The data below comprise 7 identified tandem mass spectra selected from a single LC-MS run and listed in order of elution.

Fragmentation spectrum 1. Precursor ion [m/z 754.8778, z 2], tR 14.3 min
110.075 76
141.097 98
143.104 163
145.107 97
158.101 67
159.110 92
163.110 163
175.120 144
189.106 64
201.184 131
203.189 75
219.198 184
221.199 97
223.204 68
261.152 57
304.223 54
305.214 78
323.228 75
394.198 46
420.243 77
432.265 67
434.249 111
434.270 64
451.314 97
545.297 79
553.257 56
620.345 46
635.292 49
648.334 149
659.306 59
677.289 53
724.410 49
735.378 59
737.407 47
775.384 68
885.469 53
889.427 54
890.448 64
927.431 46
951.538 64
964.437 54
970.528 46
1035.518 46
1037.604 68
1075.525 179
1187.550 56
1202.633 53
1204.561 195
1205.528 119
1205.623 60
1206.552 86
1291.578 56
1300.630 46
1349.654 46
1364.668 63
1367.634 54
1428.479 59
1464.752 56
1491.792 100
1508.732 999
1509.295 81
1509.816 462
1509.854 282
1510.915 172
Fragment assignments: 175.12 (y1), 545.30 (y4), 775.38 (y6), 889.43 (y7), 1075.53 (y8), 434.25 (b1), 620.35 (b2), 1205.62 (b7), 305.21 (cleaved tag)
Plausible peptides:
1) (itraq8)-EWNTELQER | 0.90
Theoretical neutral mass: 1507.7574 Da

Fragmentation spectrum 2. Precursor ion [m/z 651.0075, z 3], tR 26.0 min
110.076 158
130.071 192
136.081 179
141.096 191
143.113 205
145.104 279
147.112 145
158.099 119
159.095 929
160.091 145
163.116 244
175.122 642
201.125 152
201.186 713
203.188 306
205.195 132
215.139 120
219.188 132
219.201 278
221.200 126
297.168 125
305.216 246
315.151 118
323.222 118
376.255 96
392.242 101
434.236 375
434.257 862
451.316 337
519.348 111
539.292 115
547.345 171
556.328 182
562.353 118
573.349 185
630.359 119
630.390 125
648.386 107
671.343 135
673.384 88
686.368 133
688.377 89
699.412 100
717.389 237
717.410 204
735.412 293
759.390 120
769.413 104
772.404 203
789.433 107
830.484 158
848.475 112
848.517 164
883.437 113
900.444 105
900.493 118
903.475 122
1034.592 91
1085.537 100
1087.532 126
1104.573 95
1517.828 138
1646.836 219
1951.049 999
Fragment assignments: 175.12 (y1), 573.35 (y4), 688.38 (y5), 789.43 (y6), 1517.83 (y12), 434.26 (b1), 547.35 (b2), 648.39 (b3), 735.41 (b4), 848.52 (b5), 1034.59 (b6), 556.33 (y4-NH3), 671.34 (y5-NH3), 772.40 (y6-NH3), 900.44 (y7-NH3), 1085.54 (y8-H2O), 630.39 (b3-H2O), 717.41 (b4-H2O), 830.48 (b5-H2O), 519.35 (a2), 159.10 (immonium W), 305.22 (cleaved tag)
Plausible peptides:
1) (itraq8)-EITSIWQTDELRR | 0.99
Theoretical neutral mass: 1950.0477 Da

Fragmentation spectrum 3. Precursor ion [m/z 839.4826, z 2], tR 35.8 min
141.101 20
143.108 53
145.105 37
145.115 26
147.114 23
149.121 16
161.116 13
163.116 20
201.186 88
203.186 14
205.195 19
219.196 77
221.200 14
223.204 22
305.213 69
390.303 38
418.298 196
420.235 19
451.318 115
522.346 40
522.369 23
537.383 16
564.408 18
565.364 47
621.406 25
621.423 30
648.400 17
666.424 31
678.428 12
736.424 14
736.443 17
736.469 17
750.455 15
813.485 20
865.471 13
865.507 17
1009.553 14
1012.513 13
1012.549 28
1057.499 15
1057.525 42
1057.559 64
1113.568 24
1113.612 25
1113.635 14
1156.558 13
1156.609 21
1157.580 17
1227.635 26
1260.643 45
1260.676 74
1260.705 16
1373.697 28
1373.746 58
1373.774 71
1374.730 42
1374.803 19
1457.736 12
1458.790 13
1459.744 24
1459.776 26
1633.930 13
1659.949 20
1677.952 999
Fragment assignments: 451.32 (y1), 522.35 (y2), 621.42 (y3), 736.44 (y4), 865.51 (y5), 1012.55 (y6), 1113.61 (y7), 1260.68 (y8), 418.30 (b1), 565.36 (b2), 666.42 (b3), 813.49 (b4), 1057.56 (b6), 1156.61 (b7), 1227.64 (b8), 648.40 (b3-H2O), 390.30 (a1), 305.21 (cleaved tag)
Plausible peptides:
1) (itraq8)-IFTFEDVAK(itraq8) | 0.99
Theoretical neutral mass: 1676.9599 Da | Protein's organism: Arachis hypogaea

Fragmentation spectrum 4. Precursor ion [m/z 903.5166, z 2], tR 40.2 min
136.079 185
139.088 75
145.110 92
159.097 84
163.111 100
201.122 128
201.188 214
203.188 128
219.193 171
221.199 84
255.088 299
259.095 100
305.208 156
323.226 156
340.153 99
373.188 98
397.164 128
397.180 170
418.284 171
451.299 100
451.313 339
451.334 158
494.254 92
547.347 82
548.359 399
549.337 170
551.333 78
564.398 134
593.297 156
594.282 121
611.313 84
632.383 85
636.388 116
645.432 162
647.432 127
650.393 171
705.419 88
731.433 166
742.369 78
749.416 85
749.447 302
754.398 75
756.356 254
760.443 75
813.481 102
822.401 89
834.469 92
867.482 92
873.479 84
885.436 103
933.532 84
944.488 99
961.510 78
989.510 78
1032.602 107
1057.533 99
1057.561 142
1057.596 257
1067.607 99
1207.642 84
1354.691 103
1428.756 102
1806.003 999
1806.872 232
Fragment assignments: 451.31 (y1), 813.48 (y4), 1057.60 (y6), 549.34 (b2), 650.39 (b3), 749.45 (b4), 547.35 (y2-H2O), 632.38 (b3-H2O), 731.43 (b4-H2O)
Plausible peptides:
1) (itraq8)-IMTVPFFTNK(itraq8) | 0.98
Theoretical neutral mass: 1805.0371 Da

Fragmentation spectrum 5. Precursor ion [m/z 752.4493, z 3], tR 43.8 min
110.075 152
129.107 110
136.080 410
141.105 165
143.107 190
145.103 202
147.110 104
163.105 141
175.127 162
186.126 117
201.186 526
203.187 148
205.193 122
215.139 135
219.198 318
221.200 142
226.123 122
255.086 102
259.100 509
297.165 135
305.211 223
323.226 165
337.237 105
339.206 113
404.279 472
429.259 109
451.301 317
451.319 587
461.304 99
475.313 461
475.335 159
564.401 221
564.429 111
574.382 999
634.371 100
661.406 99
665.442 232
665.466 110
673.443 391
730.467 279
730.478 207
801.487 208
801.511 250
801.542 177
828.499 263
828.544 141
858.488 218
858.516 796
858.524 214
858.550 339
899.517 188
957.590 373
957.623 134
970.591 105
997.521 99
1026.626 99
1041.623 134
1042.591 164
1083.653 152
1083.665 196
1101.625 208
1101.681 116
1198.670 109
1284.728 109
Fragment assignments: 451.32 (y1), 564.40 (y2), 665.44 (y3), 828.50 (y4), 970.59 (y6), 1041.62 (y7), 404.28 (b1), 475.31 (b2), 574.38 (b3), 673.44 (b4), 730.48 (b5), 801.51 (b6), 858.52 (b7), 957.59 (b8), 1026.63 (b9-H2O), 1083.65 (b10-H2O), 305.21 (cleaved tag)
Plausible peptides:
1) (itraq8)-VAVVGAGVSGLAAAYTLK(itraq8) | 0.99
Theoretical neutral mass: 2254.3510 Da

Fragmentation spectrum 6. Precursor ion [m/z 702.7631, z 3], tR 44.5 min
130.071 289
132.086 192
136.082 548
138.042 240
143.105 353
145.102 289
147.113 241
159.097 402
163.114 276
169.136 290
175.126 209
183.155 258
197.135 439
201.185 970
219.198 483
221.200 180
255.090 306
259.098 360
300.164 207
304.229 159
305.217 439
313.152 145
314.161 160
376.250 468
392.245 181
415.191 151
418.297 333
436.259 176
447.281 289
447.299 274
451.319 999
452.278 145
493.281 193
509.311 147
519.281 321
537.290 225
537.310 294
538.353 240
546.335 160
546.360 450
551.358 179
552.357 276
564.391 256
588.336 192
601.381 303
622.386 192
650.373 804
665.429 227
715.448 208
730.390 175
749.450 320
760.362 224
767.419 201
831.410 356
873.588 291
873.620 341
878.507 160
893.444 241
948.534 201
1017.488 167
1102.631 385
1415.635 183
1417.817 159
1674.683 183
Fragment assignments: 451.32 (y1), 873.62 (y5), 436.26 (b1), 537.31 (b2), 650.37 (b3), 749.45 (b4), 948.53 (b6), 519.28 (b2-H2O), 1102.63 (b8-H2O), 509.31 (a2), 622.39 (a3)
Plausible peptides:
1) (itraq8)-MTIVQAATLPVILK(itraq8) | 0.98
Theoretical neutral mass: 2105.3107 Da

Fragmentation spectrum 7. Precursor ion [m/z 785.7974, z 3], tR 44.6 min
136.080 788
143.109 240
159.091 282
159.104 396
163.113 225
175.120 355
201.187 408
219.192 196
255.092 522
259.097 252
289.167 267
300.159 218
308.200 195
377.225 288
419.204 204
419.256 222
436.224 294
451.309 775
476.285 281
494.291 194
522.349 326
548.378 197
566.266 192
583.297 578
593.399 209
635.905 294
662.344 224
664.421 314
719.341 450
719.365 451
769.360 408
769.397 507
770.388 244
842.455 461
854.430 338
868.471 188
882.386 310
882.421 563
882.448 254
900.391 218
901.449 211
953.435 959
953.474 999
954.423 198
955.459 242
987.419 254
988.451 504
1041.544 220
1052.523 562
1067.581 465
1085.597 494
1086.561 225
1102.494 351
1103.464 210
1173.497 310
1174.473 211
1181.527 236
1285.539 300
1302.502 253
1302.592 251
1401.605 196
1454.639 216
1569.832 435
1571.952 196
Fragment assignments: 451.31 (y1), 522.35 (y2), 593.40 (y3), 664.42 (y4), 635.91 (y10++), 842.46 (b5), 1085.60 (b8), 1067.58 (b8-H2O)
Plausible peptides:
1) (itraq8)-TFAFAAATPPLSVIAAAK(itraq8) | 0.90
Theoretical neutral mass: 2354.3823 Da
Probably co-isolated: (itraq8)-NQDGYAVEADSMWFFNR, 3+, precursor 785.36. Ions: 436.22 (y3), 583.30 (y4), 882.42 (b5), 1052.52 (b7)

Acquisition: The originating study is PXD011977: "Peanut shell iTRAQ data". Species: Arachis hypogaea. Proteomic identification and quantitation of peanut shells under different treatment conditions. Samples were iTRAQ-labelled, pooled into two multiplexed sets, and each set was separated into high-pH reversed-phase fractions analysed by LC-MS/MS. iTRAQ-labelled peptides pooled, fractionated by high-pH (pH 9.8) reversed-phase HPLC on a Prominence system, fractions analysed on a TripleTOF 5600. Sample details: run type: fraction series; material: shell; extract: high-pH reversed-phase peptide fraction; itraq channels: mixed treatment conditions. Digestion: trypsin. Spectra from TripleTOF 5600.